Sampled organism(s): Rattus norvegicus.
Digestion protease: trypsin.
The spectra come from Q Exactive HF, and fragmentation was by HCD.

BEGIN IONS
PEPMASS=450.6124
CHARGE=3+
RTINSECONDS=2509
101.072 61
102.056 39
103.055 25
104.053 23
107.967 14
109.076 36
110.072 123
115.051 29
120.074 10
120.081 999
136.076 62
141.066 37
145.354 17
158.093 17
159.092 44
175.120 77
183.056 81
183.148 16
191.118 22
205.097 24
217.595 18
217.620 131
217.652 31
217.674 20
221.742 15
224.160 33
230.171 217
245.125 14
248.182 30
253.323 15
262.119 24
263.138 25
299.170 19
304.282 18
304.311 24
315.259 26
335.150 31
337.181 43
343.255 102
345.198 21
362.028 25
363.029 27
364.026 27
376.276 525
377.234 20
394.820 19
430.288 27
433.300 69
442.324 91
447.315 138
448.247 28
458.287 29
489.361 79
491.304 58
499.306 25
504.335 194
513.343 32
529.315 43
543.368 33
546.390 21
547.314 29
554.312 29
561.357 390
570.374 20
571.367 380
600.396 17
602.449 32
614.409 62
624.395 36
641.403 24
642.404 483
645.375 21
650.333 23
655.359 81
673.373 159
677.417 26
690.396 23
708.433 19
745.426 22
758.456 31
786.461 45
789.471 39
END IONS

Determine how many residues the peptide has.
Residue count: 9.

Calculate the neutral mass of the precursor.
Result 1348.815 Da; calc: (m/z − 1.00728) × 3.

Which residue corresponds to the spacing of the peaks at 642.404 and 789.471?
With a residue mass of 147.068, phenylalanine (F) matches the gap of 147.067.

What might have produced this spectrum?
(+229.16)-LVEAFGGAK(+229.16)
Match probability: 99%
Next best: -

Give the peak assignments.
376.28 [y1]; 447.32 [y2]; 224.16 [y2 2+]; 504.34 [y3]; 561.36 [y4]; 343.26 [b1]; 442.32 [b2]; 571.37 [b3]; 642.40 [b4]; 789.47 [b5]; 430.29 [y2-NH3]; 624.40 [b4-H2O]; 315.26 [a1]; 543.37 [a3]; 614.41 [a4]; 115.05 [internal-GG]; 205.10 [internal-FG]; 262.12 [internal-FGG]; 102.06 [E immonium]; 120.08 [F immonium]; 230.17 [cleaved tag]

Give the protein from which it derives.
Neuronal pentraxin receptor (Nptxr, O35764), residues 473 to 481.

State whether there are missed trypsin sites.
Zero missed sites.

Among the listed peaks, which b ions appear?
b1, b2, b3, b4 and b5.